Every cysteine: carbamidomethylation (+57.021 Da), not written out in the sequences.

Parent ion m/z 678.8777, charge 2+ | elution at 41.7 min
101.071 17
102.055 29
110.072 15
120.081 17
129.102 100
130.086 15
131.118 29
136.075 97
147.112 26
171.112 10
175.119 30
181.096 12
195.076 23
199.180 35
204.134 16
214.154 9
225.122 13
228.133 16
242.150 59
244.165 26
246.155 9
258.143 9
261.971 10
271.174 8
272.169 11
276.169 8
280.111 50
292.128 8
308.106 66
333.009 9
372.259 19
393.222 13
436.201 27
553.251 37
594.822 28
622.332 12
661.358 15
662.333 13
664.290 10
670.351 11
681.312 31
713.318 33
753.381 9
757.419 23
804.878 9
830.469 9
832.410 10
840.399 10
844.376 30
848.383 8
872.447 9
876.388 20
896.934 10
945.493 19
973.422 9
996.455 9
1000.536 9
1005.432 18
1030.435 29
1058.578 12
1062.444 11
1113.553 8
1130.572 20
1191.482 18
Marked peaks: 175.119 (y1 +R); 830.469 (y7); 945.493 (y8 +D); 1058.578 (y9 +I); 622.332 (y12^2 +GAG); 171.112 (b2 +LG); 242.150 (b3 +A); 214.154 (a3); 102.055 (E immonium)
Proposed peptides:
* LGAGIDGVEEIKR: very likely
Formula: C58H101N17O20; Monoisotopic mass: 1355.7409 Da; Error: -0.0 ppm; Matched intensity: 14%; Cleavages seen: 7 of 12; From protein: Ribosomal protein S6 kinase alpha-2 (RPS6KA2, Q15349); Location: 302-314; Observed mass: 1355.741 Da
Likely co-fragmented peptide: SGGRPEEYEGEYQCFAR [z=3] - 246.155 (y2); 393.222 (y3); 553.251 (y4); 681.312 (y5); 713.318 (b7); 844.376 (y6); 1030.435 (y8); 1062.444 (b10); 1191.482 (b11)

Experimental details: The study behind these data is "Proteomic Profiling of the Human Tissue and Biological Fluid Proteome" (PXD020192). The biological source of the sample is Homo sapiens. Sample conditions: material: frontal cortex; clinical group: normal. Digestion of the proteins employed trypsin. Instrument: Q Exactive HF, HCD.